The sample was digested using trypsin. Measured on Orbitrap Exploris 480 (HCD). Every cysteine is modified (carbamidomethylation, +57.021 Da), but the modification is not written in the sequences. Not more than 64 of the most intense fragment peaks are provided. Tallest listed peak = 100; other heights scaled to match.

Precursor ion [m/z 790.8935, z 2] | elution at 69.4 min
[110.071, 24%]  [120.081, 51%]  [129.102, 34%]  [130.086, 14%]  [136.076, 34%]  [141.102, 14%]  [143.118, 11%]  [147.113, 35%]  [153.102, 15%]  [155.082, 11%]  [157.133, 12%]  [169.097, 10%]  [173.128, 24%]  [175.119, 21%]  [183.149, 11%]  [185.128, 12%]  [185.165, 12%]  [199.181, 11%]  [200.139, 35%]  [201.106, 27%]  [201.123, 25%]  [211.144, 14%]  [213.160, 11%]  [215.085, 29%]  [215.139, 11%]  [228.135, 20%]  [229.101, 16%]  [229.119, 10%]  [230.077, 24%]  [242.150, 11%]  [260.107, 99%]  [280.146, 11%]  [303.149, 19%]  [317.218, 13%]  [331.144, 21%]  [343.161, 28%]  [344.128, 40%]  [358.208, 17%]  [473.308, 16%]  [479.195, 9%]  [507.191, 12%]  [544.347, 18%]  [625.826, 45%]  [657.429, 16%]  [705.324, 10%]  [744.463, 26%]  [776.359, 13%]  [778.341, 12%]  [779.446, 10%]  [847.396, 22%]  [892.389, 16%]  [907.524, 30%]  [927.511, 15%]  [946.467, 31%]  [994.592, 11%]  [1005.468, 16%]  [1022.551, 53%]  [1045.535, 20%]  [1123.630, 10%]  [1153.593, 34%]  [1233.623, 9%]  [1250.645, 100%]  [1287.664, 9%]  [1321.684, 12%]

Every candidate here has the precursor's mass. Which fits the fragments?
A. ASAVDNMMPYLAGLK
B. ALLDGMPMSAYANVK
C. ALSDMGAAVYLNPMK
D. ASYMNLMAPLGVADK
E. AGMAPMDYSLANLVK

E - AGMAPMDYSLANLVK. b and y ion matches: 2 for A, 2 for B, 2 for C, 1 for D and 13 for E.

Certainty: 99%
Peaks accounted for: 129.102 y1-18, 130.086 y1-17, 136.076 Imm-Y, 147.113 y1, 260.107 b3, 303.149 a4, 331.144 b4, 344.128 internal-PMD, 473.308 y4, 507.191 internal-PMDY, 544.347 y5, 625.826 y11(2+), 657.429 y6, 744.463 y7, 907.524 y8, 1022.551 y9, 1153.593 y10, 1233.623 y11-17, 1250.645 y11, 1321.684 y12